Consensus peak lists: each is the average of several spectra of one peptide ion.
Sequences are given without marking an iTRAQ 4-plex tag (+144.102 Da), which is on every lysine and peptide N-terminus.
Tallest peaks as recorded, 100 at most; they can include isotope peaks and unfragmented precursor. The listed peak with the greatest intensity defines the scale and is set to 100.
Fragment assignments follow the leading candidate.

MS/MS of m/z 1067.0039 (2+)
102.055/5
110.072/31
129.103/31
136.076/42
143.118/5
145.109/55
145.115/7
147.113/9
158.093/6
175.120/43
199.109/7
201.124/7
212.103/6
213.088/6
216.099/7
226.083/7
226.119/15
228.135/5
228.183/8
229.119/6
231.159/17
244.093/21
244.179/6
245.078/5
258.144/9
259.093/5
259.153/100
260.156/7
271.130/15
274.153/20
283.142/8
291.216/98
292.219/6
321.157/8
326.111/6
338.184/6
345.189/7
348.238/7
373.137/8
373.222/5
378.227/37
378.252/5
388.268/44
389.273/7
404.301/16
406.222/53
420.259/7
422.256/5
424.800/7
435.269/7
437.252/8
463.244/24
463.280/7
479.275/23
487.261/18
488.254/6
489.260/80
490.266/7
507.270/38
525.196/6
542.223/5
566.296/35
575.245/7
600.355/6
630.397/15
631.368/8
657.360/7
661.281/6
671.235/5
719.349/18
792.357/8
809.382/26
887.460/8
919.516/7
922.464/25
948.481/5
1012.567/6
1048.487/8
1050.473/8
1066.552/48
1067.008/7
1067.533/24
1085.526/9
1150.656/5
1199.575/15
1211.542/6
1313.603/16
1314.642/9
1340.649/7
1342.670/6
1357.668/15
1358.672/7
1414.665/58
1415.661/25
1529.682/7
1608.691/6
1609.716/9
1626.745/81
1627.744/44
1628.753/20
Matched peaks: 175.120 (y1 +R), 338.184 (y2 +Y), 437.252 (y3 +V), 566.296 (y4 +E), 809.382 (y6 +NE), 922.464 (y7 +I), 1085.526 (y8 +Y), 1199.575 (y9 +N), 1414.665 (y11 +TN), 1529.682 (y12 +D), 1626.745 (y13 +P), 259.153 (b1 +N), 406.222 (b2 +F), 507.270 (b3 +T), 719.349 (b5 +PD), 1048.487 (b8 +TNN), 1211.542 (b9 +Y), 158.093 (y1-NH3), 321.157 (y2-NH3), 792.357 (y6-NH3), 1609.716 (y13-NH3), 489.260 (b3-H2O), 231.159 (a1), 378.227 (a2), 479.275 (a3), 1067.008 (precursor++), 199.109 (int. TP), 201.124 (int. EV-CO), 213.088 (int. PD), 216.099 (int. TN), 226.083 (int. NE-H2O), 228.135 (int. IN), 229.119 (int. EV), 244.093 (int. NE), 259.093 (int. EE), 373.137 (int. NEE), 542.223 (int. PDTNN), 102.055 (immonium E), 136.076 (immonium Y), 145.109 (whole tag), 260.156 (b1 13C), 490.266 (b3-H2O 13C), 1415.661 (y11 13C), 1627.744 (y13 13C), 1628.753 (y13 13C2)
Shortlist:
* NFTPDTNNYINEEVYR (99%)
Calculated mass: 2131.9932 Da; Intensity explained: 60%; Bond coverage: 13 of 15; Order not shown by the fragments: T6-N7, N11-E12

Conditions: The sample originates from Plasmodium falciparum. Acquired with HCD fragmentation.